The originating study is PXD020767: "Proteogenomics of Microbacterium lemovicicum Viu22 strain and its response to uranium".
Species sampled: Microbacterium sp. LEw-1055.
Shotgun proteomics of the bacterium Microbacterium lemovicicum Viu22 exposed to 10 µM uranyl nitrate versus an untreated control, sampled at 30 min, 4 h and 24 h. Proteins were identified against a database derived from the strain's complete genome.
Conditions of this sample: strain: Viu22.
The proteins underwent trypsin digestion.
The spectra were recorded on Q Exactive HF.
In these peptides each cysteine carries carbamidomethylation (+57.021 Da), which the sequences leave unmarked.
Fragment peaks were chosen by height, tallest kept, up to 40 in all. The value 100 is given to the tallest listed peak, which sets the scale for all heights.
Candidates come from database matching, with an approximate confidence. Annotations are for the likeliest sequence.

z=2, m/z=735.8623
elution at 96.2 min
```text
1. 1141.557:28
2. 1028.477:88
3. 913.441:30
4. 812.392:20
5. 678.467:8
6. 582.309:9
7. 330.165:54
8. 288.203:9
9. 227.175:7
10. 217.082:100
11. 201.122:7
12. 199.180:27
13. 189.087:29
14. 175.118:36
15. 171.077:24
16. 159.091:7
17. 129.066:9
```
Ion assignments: y1 175.118 | y2 288.203 | y4 582.309 | y6 812.392 | y7 913.441 | y8 1028.477 | y9 1141.557 | b2 217.082 | b3 330.165 | a2 189.087 | internal LI-CO 199.180 | internal LI 227.175
Candidates:
  TDLIDTTEMYLR [0.99]
Mods: none
Calculated monoisotopic mass: 1469.7072 Da
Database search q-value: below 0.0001